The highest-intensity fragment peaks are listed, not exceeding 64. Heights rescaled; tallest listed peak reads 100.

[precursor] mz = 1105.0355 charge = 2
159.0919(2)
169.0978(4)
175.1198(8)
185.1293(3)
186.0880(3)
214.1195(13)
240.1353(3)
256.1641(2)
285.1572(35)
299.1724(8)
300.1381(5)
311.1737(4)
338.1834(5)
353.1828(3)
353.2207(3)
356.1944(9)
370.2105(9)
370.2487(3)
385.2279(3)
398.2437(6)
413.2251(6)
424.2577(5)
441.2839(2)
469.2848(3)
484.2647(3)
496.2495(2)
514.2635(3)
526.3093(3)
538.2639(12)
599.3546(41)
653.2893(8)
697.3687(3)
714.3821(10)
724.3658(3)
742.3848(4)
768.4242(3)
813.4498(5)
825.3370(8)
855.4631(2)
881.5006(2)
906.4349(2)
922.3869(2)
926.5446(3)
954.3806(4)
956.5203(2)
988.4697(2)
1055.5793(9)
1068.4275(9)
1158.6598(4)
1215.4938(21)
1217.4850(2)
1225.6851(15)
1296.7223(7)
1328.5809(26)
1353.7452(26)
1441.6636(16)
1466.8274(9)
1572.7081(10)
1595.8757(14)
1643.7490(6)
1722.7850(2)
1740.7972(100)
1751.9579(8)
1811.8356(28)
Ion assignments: 1740.7972 y15, 285.1572 b3, 1811.8356 y16, 1328.5809 y11, 1215.4938 y10, 1441.6636 y12, 214.1195 b2, 538.2639 y4, 1572.7081 y13, 1068.4275 y9, 370.2105 int NAIA, 825.3370 y7, 299.1724 int NAI, 653.2893 y5, 175.1198 y1, 398.2437 b4, 413.2251 int PAMI, 1643.7490 y14, 300.1381 int PAM, 338.1834 y2, 954.3806 y8, 169.0978 int AP, 526.3093 int PAMIL, 240.1353 int APA, 186.0880 int NA, 353.2207 int AIAP, 370.2487 a4, 185.1293 int AI, 1722.7850 y15-H2O, 881.5006 b9
Proposed peptide: VNAIAPAMILFNEGDDAEYR
Assignment confidence: 99%
Modifications: none
Molecular formula: C97H149N25O32S
Monoisotopic mass: 2208.0521 Da
Cleavages seen: 16 of 19
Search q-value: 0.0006
Precursor neutral mass: 2208.056 Da
Order not fixed by the main ion series: V1-N2, G14-D15, A17-E18

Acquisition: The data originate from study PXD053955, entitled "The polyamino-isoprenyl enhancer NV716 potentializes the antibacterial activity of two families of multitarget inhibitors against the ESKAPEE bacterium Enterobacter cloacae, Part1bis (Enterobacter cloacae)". Sampled organism(s): Enterobacter cloacae. The sample: strain: ATCC 23355; material: cell lysate; extract: streptavidin enrichment of click-labelled proteins. Protease: trypsin. The spectra were recorded on Q Exactive Plus. Peaks come from MaxQuant's processed lists, in which most multiply charged fragments are given as 1+.